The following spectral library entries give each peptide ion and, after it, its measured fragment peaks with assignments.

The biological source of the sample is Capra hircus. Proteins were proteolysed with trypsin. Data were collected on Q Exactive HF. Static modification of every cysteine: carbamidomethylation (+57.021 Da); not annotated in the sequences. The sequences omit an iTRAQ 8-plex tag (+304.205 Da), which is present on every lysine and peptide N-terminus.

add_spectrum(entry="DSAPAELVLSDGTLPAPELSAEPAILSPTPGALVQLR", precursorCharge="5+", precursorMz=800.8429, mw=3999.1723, productMz=[102.055, 141.103, 155.081, 169.097, 171.113, 175.119, 199.108, 201.124, 226.119, 227.102, 227.424, 254.150, 256.094, 282.181, 298.140, 338.182, 339.204, 340.186, 343.124, 373.701, 395.193, 395.266, 409.209, 411.228, 416.262, 420.237, 427.269, 438.220, 456.209, 474.217, 482.304, 494.764, 507.268, 508.275, 515.331, 544.299, 550.309, 560.294, 569.292, 577.300, 578.305, 627.299, 628.414, 699.453, 746.394, 756.474, 795.388, 836.494, 847.446, 853.525, 874.441, 875.438, 908.474, 954.576, 963.475, 988.522, 1033.616, 1051.626, 1076.578, 1087.591, 1138.659, 1200.675, 1251.741, 1532.916], intensity=[12, 18, 7, 39, 12, 8, 15, 6, 10, 23, 6, 5, 5, 21, 24, 9, 6, 15, 10, 7, 11, 5, 5, 5, 8, 13, 32, 26, 13, 5, 5, 33, 7, 8, 12, 20, 7, 9, 7, 7, 58, 15, 10, 9, 19, 23, 21, 5, 4, 65, 6, 100, 6, 7, 10, 71, 6, 68, 6, 29, 35, 8, 18, 7], label=["immonium E", "int AP-CO", "int PG", "int AP", "int PT-CO", "y1", "int PT", "int LS", "int PGA", "int PE", "", "", "", "int LPA", "int PAE", "", "int PGAL", "int PEL", "", "", "int PAPE", "int PAIL", "", "", "y3", "b1", "y8²⁺", "", "", "", "", "", "b2", "int PAPEL", "y4", "", "a3", "b3-H2O", "", "", "b3", "int PELSAE", "y5", "y6", "b5", "y7", "", "y8-NH3", "a6", "y8", "", "b6", "", "y9", "", "b7", "y10-H2O", "y10", "", "b8", "y11", "b9", "y12", "y15"])
Estimated confidence: confident, 99%

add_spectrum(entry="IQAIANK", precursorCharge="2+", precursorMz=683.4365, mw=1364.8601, productMz=[101.071, 109.409, 110.071, 139.087, 141.092, 141.103, 143.108, 145.101, 147.107, 149.117, 157.097, 159.105, 163.112, 165.118, 168.778, 201.183, 203.184, 205.191, 215.120, 219.194, 221.195, 223.203, 227.421, 229.035, 296.166, 304.224, 305.210, 330.146, 390.301, 390.549, 418.295, 451.316, 484.029, 518.360, 546.354, 548.363, 565.362, 617.390, 636.399, 702.487, 730.480, 749.469, 801.521, 820.516, 915.557, 1061.651, 1135.451], intensity=[12, 11, 12, 27, 23, 34, 18, 45, 64, 23, 20, 25, 25, 17, 12, 100, 76, 39, 12, 70, 22, 20, 23, 11, 14, 22, 54, 12, 23, 12, 99, 54, 11, 17, 76, 16, 24, 91, 45, 12, 32, 21, 17, 22, 16, 46, 13], label=["immonium Q", "", "", "", "", "", "", "", "", "", "", "", "", "", "", "", "", "", "", "", "", "", "", "", "", "", "cleaved tag", "", "a1", "", "b1", "y1", "", "a2", "b2", "", "y2", "b3", "y3", "", "b4", "y4", "b5", "y5", "b6", "", ""])
Estimated confidence: confident, 99%

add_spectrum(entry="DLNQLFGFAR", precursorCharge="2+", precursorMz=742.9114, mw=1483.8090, productMz=[101.072, 103.089, 147.109, 152.108, 161.379, 163.110, 171.369, 171.594, 175.119, 201.183, 203.185, 205.192, 219.195, 221.195, 227.409, 227.438, 243.110, 304.411, 305.211, 307.138, 341.726, 372.624, 411.108, 420.236, 450.246, 451.315, 499.311, 533.318, 597.312, 647.364, 710.399, 775.420, 838.453, 952.492, 1065.576, 1180.614, 1338.693], intensity=[22, 11, 15, 13, 13, 17, 17, 14, 63, 37, 41, 23, 14, 22, 27, 30, 20, 13, 17, 13, 15, 12, 15, 100, 19, 15, 12, 18, 29, 27, 13, 49, 17, 27, 58, 88, 36], label=["immonium Q", "", "", "", "", "", "", "", "y1", "", "", "", "", "", "", "", "int NQ", "", "cleaved tag", "", "", "", "", "b1", "y4", "", "", "b2", "y5", "b3", "y6", "b4", "y7", "y8", "y9", "", ""])
Estimated confidence: confident, 99%